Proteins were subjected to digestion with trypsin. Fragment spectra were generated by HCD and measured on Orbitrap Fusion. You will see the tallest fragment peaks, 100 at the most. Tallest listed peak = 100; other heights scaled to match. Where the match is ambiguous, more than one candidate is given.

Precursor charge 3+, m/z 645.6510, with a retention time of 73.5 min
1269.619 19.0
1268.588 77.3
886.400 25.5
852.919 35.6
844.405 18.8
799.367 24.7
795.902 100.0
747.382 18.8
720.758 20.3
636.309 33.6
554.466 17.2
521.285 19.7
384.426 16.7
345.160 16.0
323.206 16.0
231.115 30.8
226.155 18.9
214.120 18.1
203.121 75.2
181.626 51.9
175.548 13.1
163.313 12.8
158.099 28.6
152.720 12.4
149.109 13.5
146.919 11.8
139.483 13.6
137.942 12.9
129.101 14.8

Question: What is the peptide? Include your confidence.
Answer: MVNPPKPGDISYDQFAR (99%)

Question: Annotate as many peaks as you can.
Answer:
ion	m/z
a2	203.12
int(VN)	214.12
int(PK)	226.16
b2	231.12
int(PPK)	323.21
b3	345.16
y4	521.29
y5	636.31
y13²⁺	747.38
y14²⁺	795.90
y6	799.37
y15-NH3²⁺	844.41
y15²⁺	852.92
y7	886.40
y11	1268.59

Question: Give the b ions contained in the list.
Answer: b2 and b3.

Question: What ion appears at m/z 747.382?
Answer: The peak at m/z 747.382 is y13²⁺: the last 13 residues (PKPGDISYDQFAR), charge 2+.